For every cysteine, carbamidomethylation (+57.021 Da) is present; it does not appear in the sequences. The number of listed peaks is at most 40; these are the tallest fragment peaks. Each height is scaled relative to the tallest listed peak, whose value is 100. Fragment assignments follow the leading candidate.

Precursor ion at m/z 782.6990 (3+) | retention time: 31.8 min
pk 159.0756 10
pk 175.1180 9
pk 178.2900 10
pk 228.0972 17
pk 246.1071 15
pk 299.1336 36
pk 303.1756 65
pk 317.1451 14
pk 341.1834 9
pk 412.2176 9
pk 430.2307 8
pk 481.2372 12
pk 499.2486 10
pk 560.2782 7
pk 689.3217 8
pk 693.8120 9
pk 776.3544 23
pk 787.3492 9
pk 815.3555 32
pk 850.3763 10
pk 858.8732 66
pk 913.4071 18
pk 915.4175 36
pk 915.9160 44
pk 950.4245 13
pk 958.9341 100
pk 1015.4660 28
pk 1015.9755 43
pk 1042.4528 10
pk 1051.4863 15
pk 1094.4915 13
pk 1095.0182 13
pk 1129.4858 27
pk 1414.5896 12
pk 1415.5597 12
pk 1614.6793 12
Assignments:
* 175.1180 = y1
* 303.1756 = y2
* 560.2782 = y5
* 689.3217 = y6
* 776.3544 = y7
* 913.4071 = y8
* 1042.4528 = y9
* 1129.4858 = y10
* 693.8120 = y12^2
* 815.3555 = y15^2
* 858.8732 = y16^2
* 915.4175 = y17^2
* 958.9341 = y18^2
* 1015.4660 = y19^2
* 1094.4915 = y21^2
* 159.0756 = b2
* 246.1071 = b3
* 317.1451 = b4
* 430.2307 = b5
* 850.3763 = y16-17^2
* 950.4245 = y18-17^2
* 228.0972 = b3-18
* 299.1336 = b4-18
* 412.2176 = b5-18
* 499.2486 = b6-18
* 915.9160 = y17^2 isotope
* 1015.9755 = y19^2 isotope
Top candidate: SASALSISGGEEKSEHSEAADQR (prob. 99%)
Mods: none; Chemical formula: C93H152N30O41; Calculated mass: 2345.0731 Da; Precursor mass error: +0.9 ppm; Backbone bonds with an ion: 16 of 22; Measured neutral mass: 2345.075 Da; Residues whose order the peaks leave open: S1-A2, G9-E11, E12-K13, A19-D21

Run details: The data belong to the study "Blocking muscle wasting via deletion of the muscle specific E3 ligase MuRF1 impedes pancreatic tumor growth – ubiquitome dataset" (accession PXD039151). Sample species: Mus musculus. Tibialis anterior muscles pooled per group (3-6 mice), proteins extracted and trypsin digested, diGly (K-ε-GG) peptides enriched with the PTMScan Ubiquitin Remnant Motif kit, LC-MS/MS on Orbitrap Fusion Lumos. Recorded for this sample: material: tibialis anterior muscle (pooled); extract: diGly (K-ε-GG) ubiquitin remnant peptide enrichment. The protein sample was treated with trypsin for digestion. Instrument used: Orbitrap Fusion Lumos. Fragmentation used: HCD.